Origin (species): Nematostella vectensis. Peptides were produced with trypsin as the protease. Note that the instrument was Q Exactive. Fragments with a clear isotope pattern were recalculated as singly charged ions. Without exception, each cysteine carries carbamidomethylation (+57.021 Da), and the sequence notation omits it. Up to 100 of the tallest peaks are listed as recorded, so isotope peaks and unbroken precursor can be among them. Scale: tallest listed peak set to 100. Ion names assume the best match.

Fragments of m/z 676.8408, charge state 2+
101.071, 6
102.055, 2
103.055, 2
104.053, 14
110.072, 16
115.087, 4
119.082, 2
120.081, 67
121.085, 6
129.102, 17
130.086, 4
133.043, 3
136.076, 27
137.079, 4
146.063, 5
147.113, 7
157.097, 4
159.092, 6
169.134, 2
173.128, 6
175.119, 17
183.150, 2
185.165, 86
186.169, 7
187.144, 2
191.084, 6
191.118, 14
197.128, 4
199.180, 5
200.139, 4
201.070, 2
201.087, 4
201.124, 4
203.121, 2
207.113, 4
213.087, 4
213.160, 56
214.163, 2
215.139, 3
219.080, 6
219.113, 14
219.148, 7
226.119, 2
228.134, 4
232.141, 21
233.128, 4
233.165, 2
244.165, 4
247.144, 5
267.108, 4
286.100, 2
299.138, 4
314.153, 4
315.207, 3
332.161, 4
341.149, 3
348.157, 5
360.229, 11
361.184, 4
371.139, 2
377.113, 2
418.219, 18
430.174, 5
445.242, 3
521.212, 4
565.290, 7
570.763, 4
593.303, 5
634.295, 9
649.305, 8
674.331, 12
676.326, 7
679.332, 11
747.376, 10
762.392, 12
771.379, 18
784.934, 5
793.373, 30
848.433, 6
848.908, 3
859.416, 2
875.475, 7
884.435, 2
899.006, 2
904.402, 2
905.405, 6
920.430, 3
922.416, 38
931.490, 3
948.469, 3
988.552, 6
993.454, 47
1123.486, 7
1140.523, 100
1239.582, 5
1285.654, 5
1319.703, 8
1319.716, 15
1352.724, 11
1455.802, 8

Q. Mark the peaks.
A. y1 at 175.119; y2 at 232.141; y3 at 418.219; y4 at 565.290; y5 at 679.332; y6 at 793.373; y7 at 922.416; y8 at 993.454; y9 at 1140.523; y9²⁺ at 570.763; y10 at 1239.582; b2 at 213.160; b3 at 360.229; y7-H2O at 904.402; y9-NH3 at 1123.486; a2 at 185.165; FA-CO internal at 191.118; AE internal at 201.087; FA internal at 219.113; VF-CO internal at 219.148; VF internal at 247.144; FAE internal at 348.157; imm(E) at 102.055; imm(F) at 120.081; imm(W) at 159.092; imm(F) iso1 at 121.085; a2 iso1 at 186.169; b2 iso1 at 214.163

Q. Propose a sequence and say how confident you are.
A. IVFAENNFWGR
Confidence: 99%

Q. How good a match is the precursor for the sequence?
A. Calculated m/z: 676.8409; error: -0.2 ppm.

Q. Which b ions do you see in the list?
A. b2 and b3.